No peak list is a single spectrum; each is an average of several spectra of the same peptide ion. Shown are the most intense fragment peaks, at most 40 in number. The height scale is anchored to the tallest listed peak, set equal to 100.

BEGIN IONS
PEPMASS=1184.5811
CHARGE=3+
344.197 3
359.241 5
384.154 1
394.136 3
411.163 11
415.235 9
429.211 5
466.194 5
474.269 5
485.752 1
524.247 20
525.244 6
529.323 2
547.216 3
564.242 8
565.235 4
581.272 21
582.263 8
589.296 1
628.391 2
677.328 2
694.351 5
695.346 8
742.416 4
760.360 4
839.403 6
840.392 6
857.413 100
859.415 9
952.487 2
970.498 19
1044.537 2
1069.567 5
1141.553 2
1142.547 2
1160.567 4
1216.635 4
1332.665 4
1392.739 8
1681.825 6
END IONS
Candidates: {"E[Glu->pyro-Glu]ANNLGIPVFAIVDTNSDPDGVDFVIPGNDDAIR": 0.90}
PTMs: cyclisation to pyroglutamate on E1 | Protein: Small ribosomal subunit protein uS2 (rpsB, P0A7V0) | Protein positions: 175-208 | Organism: Escherichia coli | Order taken from the database: E1-N4, P8-D23, G28-N29, A32-R34
What each peak is: 857.413 y8, 581.272 b6, 524.247 b5, 970.498 y9, 411.163 b4, 415.235 internal PVFA, 564.242 b6-NH3, 1681.825 y16-H2O, 839.403 y8-H2O, 840.392 y8-NH3, 525.244 b5 13C, 359.241 y3, 1069.567 y10, 474.269 y4, 694.351 b7, 429.211 y8++, 1216.635 y11, 760.360 y7, 344.197 internal PVF, 394.136 b4-NH3, 952.487 y9-H2O, 677.328 b7-NH3, 589.296 y5, 485.752 y9++, 384.154 internal PGND

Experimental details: The sample was sourced from Escherichia coli. Fragmentation | HCD.